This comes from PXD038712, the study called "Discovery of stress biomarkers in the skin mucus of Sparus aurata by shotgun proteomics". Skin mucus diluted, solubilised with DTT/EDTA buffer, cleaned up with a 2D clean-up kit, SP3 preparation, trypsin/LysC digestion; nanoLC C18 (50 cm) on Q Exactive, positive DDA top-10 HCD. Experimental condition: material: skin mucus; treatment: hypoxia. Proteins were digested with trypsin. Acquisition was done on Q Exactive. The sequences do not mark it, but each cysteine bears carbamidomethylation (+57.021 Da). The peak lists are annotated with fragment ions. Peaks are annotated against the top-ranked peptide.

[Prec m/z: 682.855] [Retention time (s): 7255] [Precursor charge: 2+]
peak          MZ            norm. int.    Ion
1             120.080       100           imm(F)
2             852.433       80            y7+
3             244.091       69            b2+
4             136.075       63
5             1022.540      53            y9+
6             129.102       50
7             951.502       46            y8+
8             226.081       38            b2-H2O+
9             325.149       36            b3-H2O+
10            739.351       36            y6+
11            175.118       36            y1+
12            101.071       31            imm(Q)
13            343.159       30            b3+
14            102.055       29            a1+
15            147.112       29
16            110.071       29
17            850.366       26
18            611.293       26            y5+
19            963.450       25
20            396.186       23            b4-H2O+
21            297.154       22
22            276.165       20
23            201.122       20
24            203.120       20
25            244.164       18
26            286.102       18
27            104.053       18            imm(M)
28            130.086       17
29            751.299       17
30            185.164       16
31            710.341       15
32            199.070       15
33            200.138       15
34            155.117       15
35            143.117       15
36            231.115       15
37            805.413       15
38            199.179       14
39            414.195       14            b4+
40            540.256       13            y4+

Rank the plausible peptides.
ENVAVLQAFMSR
Estimated confidence: 99%

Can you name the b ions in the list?
b2, b3 and b4.

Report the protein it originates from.
Ran GTPase-activating protein 1 (RANGAP1, A0A671W4I6), residues 537 to 548.

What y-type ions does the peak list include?
y1, y4, y5, y6, y7, y8 and y9.

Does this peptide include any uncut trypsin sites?
Missed cleavages: none.